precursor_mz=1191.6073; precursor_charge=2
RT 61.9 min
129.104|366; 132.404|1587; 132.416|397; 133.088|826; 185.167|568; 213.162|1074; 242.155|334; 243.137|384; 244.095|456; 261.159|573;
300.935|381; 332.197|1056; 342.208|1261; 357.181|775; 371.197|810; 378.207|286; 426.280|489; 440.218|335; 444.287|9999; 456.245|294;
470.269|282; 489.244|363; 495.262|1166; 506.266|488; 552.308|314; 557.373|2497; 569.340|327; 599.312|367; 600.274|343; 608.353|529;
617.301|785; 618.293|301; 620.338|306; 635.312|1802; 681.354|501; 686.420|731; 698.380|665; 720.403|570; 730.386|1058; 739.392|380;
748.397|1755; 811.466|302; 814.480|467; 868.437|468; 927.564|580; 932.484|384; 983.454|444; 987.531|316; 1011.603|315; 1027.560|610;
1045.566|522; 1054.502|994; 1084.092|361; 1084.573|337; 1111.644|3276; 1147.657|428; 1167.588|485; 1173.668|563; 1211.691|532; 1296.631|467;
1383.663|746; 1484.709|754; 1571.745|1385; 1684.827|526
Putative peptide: VLELNELSTSEIADEMLYANK
Assignment confidence: 99%
Elemental formula: C103H168N24O38S | Precursor error: +13.8 ppm | Share of listed intensity explained: 31% | Bonds covered: 17 of 20 | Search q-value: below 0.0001 | From protein: Metaphase chromosome protein 1 (KII88_01585, A0AB35FXE0) | Species: Leuconostoc gelidum | Measured neutral mass: 2381.200 Da | Order not fixed by the main ion series: V1-L2, L4-N5, N20-K21
Peak assignments: y(1)-H2O (129.104); a(2) (185.167); b(2) (213.162); y(2) (261.159); y(3) (332.197); b(3) (342.208); ELN internal (357.181); LELN internal (470.269); y(4) (495.262); b(5)-NH3 (552.308); b(5) (569.340); y(5) (608.353); b(6)-NH3 (681.354); b(6) (698.380); y(6) (739.392); b(7) (811.466); y(7) (868.437); y(8) (983.454); y(9) (1054.502); y(10) (1167.588); y(11) (1296.631); y(12) (1383.663); y(13) (1484.709); y(14) (1571.745); y(15) (1684.827)

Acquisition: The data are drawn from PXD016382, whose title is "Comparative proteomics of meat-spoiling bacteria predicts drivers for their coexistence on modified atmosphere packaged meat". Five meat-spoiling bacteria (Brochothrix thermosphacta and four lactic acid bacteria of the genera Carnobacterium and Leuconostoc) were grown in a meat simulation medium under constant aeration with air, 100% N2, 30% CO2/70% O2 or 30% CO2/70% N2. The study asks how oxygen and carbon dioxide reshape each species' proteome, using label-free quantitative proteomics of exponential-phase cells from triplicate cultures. The sample was digested using trypsin. Recorded with HCD fragmentation (instrument: Q Exactive HF-X).